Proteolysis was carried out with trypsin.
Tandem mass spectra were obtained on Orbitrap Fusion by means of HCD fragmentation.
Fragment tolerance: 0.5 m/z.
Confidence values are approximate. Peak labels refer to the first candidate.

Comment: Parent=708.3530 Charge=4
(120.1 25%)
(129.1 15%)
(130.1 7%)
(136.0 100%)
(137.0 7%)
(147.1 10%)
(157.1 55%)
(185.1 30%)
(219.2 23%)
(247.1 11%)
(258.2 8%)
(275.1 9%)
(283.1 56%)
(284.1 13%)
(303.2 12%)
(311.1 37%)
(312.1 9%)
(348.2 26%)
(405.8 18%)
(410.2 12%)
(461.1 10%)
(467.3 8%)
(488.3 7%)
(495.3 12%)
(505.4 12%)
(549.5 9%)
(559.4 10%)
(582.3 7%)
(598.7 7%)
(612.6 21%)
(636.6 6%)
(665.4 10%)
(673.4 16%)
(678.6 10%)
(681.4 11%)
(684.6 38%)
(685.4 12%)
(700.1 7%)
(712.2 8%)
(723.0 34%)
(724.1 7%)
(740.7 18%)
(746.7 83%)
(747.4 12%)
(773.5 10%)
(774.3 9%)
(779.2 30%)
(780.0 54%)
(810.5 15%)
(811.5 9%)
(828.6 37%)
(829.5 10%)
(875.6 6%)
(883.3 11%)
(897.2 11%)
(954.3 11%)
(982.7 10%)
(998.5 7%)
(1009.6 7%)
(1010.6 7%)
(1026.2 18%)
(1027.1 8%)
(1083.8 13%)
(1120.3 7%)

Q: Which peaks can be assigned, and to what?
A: 147.1 is y1 +K | 275.1 is y2 +Q | 488.3 is y4 +NV | 559.4 is y5 +A | 673.4 is y6 +N | 810.5 is y7 +H | 405.8 is y7^2 | 1009.6 is y9 +AQ | 505.4 is y9^2 | 612.6 is y11^2 +TL | 828.6 is y15^2 | 897.2 is y16^2 +H | 954.3 is y18^2 +GG | 636.6 is y18^3 | 1026.2 is y20^2 +GS | 684.6 is y20^3 | 1083.8 is y21^2 +D | 723.0 is y21^3 | 185.1 is b2 +AL | 348.2 is b3 +Y | 495.3 is b4 +F | 129.1 is y1-H2O | 258.2 is y2-NH3 | 157.1 is a2 | 467.3 is a4 | 665.4 is b6 or y19^3 | 746.7 is b15^2 or y22^3 | 120.1 is imm F | 136.0 is imm Y | 811.5 is y7+i

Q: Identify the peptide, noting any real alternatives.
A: ALYFVADGSGGHVFADTLAQHNANVQK, 0.99

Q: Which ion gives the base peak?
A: mz=136.0; ion=imm Y; description=the immonium ion of tyrosine

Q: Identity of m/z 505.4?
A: That's y9^2 at m/z 505.4, in other words the last 9 residues (AQHNANVQK), charge 2+.

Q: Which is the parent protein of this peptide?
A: Endolytic murein transglycosylase (mltG, A0ABU5LP11, Sphingomonas sanguinis), residues 285 to 311.